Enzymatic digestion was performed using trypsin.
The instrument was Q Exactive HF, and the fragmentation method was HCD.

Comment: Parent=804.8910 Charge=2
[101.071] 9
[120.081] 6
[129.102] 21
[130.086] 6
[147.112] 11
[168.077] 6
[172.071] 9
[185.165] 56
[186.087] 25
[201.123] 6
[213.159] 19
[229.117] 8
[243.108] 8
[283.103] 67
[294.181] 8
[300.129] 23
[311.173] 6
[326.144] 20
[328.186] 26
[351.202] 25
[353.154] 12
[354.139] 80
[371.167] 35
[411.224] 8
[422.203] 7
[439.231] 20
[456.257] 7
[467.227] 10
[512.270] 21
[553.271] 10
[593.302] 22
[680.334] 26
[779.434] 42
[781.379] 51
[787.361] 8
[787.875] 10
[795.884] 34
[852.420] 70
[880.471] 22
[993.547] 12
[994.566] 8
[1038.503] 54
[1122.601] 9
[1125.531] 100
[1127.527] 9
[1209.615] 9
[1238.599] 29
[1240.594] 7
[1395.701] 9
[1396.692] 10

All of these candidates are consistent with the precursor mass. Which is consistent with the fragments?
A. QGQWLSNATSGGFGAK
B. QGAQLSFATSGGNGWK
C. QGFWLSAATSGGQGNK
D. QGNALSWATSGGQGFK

Best fit: D
The b and y ion matches total 2 for A, 2 for B, 2 for C and 12 for D.

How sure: 99%
Fragment assignments:
ion	m/z
y1	147.112
y2	294.181
y3	351.202
y6	593.302
y7	680.334
y8	781.379
y9	852.420
y10	1038.503
y11	1125.531
b2	186.087
b3	300.129
b4	371.167
y1-H2O	129.102
y1-NH3	130.086
b2-H2O	168.077
b3-NH3	283.103
b4-H2O	353.154
b4-NH3	354.139
b5-NH3	467.227
b6-H2O	553.271
a1	101.071
p-H2O++	795.884
internal GN	172.071
internal LS	201.123
internal GNA	243.108
imm(F)	120.081